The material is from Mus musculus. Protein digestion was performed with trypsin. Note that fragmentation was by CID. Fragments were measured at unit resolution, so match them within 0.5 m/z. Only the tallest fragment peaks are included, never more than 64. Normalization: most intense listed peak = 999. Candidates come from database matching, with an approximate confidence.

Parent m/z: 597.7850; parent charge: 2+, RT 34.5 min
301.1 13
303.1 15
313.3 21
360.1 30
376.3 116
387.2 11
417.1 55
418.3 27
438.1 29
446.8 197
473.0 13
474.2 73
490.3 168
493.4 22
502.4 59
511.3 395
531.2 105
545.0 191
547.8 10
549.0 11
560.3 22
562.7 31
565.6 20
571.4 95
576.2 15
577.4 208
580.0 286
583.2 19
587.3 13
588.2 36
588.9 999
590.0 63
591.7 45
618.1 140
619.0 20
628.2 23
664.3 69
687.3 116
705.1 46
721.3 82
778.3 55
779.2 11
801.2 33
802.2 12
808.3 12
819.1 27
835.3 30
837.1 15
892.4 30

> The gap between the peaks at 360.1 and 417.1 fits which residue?
The two peaks differ by 57.0; this matches glycine (G), residue mass 57.0.

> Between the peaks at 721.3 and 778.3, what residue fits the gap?
For a gap of 57.0, the match is glycine (G), with residue mass 57.0.

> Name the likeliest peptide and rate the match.
#1 [Acetyl]-MEGGGGSSNK[TMT6plex] [0.99]

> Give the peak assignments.
360.1: b3+, 376.3: y1+, 417.1: b4+, 446.8: y8++, 474.2: b5+, 490.3: y2+, 511.3: y9++, 531.2: b6+, 560.3: y3-NH3+, 577.4: y3+, 588.9: p-H2O++, 618.1: b7+, 619.0: b7+ M+1, 664.3: y4+, 687.3: b8-H2O+, 705.1: b8+, 721.3: y5+, 778.3: y6+, 779.2: y6+ M+1, 801.2: b9-H2O+, 819.1: b9+, 835.3: y7+, 892.4: y8+

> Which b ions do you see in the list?
b3, b4, b5, b6, b7, b8 and b9.

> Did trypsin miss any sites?
It has none.

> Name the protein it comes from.
Mitochondrial import inner membrane translocase subunit TIM23 (Timm23, Q9CXU4), residues 1 to 10.